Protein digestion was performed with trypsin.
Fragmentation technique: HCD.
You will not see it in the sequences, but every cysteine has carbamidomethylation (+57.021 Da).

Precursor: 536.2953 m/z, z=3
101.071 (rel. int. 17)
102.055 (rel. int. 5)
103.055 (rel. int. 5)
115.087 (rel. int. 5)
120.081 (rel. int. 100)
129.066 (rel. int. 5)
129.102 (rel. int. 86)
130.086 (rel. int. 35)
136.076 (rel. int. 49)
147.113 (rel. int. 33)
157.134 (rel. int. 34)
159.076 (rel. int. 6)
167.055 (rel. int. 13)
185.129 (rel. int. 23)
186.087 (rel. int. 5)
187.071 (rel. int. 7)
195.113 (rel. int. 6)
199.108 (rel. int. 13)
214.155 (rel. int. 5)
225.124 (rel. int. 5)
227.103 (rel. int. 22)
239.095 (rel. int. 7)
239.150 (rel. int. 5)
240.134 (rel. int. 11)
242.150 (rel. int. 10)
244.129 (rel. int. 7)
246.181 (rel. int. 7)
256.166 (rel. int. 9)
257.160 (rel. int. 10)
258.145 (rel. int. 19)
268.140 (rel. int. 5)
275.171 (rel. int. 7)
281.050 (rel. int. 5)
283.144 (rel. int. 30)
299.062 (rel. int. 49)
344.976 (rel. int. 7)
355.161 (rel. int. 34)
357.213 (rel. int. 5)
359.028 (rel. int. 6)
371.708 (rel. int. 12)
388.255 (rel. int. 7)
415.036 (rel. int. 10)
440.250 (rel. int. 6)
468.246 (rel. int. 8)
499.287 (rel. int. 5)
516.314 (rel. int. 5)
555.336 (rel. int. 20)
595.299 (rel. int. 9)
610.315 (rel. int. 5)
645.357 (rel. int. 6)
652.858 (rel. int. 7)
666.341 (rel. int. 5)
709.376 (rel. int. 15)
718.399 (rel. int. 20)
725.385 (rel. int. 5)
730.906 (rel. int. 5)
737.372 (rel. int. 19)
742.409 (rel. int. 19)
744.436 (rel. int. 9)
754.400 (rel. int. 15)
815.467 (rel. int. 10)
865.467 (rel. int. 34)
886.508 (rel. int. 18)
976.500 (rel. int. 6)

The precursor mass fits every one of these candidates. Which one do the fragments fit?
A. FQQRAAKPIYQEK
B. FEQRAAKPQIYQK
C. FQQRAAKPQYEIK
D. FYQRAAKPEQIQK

Choice D, FYQRAAKPEQIQK. For the b and y ions, the match counts are 1 for A, 2 for B, 1 for C and 12 for D.

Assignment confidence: very strong, 99%
Assignments:
101.071: imm. Q
102.055: imm. E
120.081: imm. F
129.102: y1-H2O
130.086: y1-NH3
136.076: imm. Y
147.113: y1
199.108: int(PE-CO)
214.155: int(QI-CO)
227.103: int(PE)
242.150: int(QI)
257.160: y2-H2O
258.145: y2-NH3
275.171: y2
283.144: a2
355.161: int(PEQ)
371.708: y6++
388.255: y3
468.246: int(PEQI)
499.287: y4-NH3
516.314: y4
595.299: b4
610.315: b10++
645.357: y5
666.341: b5
709.376: a6
725.385: y6-NH3
737.372: b6
742.409: y6
865.467: b7